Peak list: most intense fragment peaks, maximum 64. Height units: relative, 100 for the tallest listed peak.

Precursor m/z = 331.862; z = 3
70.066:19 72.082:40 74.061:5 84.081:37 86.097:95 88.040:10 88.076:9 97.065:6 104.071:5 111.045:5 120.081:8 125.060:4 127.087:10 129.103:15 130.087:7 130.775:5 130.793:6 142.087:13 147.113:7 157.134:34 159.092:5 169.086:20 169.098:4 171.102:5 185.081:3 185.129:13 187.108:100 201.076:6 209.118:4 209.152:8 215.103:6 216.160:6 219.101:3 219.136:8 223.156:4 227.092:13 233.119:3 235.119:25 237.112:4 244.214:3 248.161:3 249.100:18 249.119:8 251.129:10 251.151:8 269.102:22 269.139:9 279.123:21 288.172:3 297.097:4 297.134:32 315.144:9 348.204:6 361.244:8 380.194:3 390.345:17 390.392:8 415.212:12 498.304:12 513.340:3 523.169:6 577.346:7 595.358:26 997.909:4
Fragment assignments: 70.07 immonium P, 72.08 immonium V, 74.06 y1^2, 84.08 immonium K-17, 86.10 immonium L/I, 88.04 a1, 129.10 y1-18, 130.09 y1-17, 147.11 y1, 157.13 LA-28 internal, 169.10 AP internal, 185.13 LA internal, 187.11 a2, 215.10 b2, 223.16 HL-28 internal, 235.12 PH internal, 248.16 y2, 251.15 HL internal, 348.20 PHL internal, 361.24 y3, 498.30 y4, 577.35 y5-18, 595.36 y5
Peptide matches:
- DVLAPHLTK, probability 0.99
Molecular formula: C45H76N12O13 | Calculated mass: 992.5655 Da | Intensity explained: 58% | Bonds covered: 6 of 8 | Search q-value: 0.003 | Organism: Homo sapiens | Residues the ladder does not order: D1-V2, L3-A4

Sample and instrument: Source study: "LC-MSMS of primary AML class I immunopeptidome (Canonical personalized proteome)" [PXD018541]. In terms of species, the sample is from Homo sapiens. Experimental condition: material: leukemic blasts; clinical group: acute myeloid leukemia; extract: MHC class I peptides. Undigested sample; no protease applied. The experiment used Q Exactive HF as its mass spectrometer.